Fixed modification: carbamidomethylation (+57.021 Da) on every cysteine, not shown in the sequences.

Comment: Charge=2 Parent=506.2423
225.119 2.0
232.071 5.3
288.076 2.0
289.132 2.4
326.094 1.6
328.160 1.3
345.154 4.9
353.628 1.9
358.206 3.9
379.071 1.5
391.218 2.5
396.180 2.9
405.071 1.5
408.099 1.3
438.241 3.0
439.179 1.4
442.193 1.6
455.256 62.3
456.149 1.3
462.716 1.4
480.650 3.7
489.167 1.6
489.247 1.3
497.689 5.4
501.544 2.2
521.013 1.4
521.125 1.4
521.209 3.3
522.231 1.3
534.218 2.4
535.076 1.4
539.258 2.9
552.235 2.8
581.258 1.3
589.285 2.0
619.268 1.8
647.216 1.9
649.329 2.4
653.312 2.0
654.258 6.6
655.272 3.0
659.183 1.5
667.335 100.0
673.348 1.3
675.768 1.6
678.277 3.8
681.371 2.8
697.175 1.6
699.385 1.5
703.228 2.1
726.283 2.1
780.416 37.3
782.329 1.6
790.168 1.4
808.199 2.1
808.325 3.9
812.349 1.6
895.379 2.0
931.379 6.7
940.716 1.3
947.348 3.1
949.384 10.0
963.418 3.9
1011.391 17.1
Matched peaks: b2 at 232.071, b3 at 345.154, y3 at 358.206, y4 at 455.256, y6-H2O at 649.329, y6 at 667.335, y7 at 780.416
Candidate: ACIPDPPNK (90%)
Mods: only the fixed ones
Chemical formula: C43H70N12O14S
Calculated monoisotopic mass: 1010.4855 Da
Share of listed intensity explained: 59%
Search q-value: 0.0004
From protein: Beta-lactamase-related domain-containing protein (PDIGIT_LOCUS13960, A0A9W4XU56)
Position in protein: 55-63
Organism: Periconia digitata
Termini: one end was not made by the enzyme

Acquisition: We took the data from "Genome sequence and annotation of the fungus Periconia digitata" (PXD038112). The sample material stems from Periconia digitata. Sample details: strain: Y3 (CNCM I-4278); material: mycelium. Digestion: trypsin. Mass spectrometer: timsTOF Pro.